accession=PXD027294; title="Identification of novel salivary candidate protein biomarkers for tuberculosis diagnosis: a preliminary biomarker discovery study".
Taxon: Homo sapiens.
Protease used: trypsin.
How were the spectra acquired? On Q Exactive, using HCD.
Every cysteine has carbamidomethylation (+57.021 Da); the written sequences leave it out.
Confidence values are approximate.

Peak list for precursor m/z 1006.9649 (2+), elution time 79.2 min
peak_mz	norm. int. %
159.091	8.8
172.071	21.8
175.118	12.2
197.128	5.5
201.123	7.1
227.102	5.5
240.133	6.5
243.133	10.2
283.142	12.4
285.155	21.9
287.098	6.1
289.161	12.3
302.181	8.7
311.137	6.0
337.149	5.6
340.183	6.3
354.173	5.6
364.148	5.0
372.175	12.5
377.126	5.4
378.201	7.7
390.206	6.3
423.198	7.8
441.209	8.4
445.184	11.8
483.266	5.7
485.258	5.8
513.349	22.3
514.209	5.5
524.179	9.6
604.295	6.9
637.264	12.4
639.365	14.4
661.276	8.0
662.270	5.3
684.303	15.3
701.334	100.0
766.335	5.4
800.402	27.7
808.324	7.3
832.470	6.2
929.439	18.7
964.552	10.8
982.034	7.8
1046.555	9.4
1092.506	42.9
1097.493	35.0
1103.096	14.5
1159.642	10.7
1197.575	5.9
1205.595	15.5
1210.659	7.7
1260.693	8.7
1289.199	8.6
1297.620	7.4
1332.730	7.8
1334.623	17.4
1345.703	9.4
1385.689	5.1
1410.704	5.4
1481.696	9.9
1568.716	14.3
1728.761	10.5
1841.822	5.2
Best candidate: [Carbamyl]-QLCSFEIYEVPWENR
Confidence: 90%
Alternatives: none in contention
Formula: C90H129N23O28S; Monoisotopic mass: 2011.9098 Da; Precursor error: +2.7 ppm; Intensity explained: 53%; Cleavages seen: 12 of 14; From protein: Cystatin-SN (CST1, P01037); Location: 116-130; Organism: Homo sapiens; Measured neutral mass: 2011.915 Da; Stretches of unproven order: P11-E13
Ions assigned: 159.091 immonium W, 172.071 b1, 175.118 y1, 197.128 VP internal, 243.133 EI internal, 285.155 b2, 289.161 y2, 364.148 SFE internal, 445.184 b3, 514.209 b4-18, 524.179 CSFE internal, 661.276 b5-18, 684.303 y5-17, 701.334 y5, 800.402 y6, 808.324 b6, 929.439 y7, 1092.506 y8, 1205.595 y9, 1334.623 y10, 1481.696 y11, 1568.716 y12, 1728.761 y13